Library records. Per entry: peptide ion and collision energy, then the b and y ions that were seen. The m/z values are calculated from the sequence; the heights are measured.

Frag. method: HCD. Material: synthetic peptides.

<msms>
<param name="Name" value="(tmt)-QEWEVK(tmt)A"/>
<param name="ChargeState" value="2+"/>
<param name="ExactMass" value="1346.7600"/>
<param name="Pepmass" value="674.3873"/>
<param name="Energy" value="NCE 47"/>
<mz_array>358.229 447.313 487.271 546.381 673.351 675.424 802.393 901.462 990.546</mz_array>
<intensity_array>76 37 100 21 31 11 53 10 4</intensity_array>
<annotation>"b1" "y2" "b2" "y3" "b3" "y4" "b4" "b5" "y6"</annotation>
</msms>

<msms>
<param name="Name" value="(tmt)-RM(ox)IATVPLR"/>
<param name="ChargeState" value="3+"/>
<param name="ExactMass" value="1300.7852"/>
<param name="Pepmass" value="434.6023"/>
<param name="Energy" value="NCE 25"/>
<mz_array>175.119 193.132 193.639 242.666 267.157 288.203 323.699 359.218 385.256 409.741 458.768 459.276 484.324 507.802 564.344 585.372 656.409 769.493 818.476 916.528 917.544</mz_array>
<intensity_array>100 13 20 1 23 3 4 9 61 12 1 62 20 23 39 38 17 16 1 1 6</intensity_array>
<annotation>"y1" "y3++" "b1++" "y4++" "b2++" "y2" "b3++" "b4++" "y3" "b5++" "y8++" "b6++" "y4" "b7++" "b8++" "y5" "y6" "y7" "b5" "y8" "b6"</annotation>
</msms>

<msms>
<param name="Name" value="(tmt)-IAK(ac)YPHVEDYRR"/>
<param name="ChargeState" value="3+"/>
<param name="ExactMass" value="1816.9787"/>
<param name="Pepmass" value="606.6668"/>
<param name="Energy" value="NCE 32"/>
<mz_array>175.119 247.645 292.702 305.159 343.254 374.234 414.291 419.214 491.290 494.283 536.270 540.824 584.397 605.345 609.310 662.859 702.855 738.353 744.390 747.460 822.441 837.421 974.480 1071.533 1324.710</mz_array>
<intensity_array>100 39 13 8 13 4 8 9 60 27 33 12 64 21 10 57 6 37 6 72 64 15 5 4 9</intensity_array>
<annotation>"y1" "y3++" "b3++" "y4++" "b1" "b4++" "b2" "y6++" "b6++" "y3" "y8++" "b7++" "b3" "b8++" "y4" "b9++" "y10++" "y5" "b10++" "b4" "b11++" "y6" "y7" "y8" "b9"</annotation>
</msms>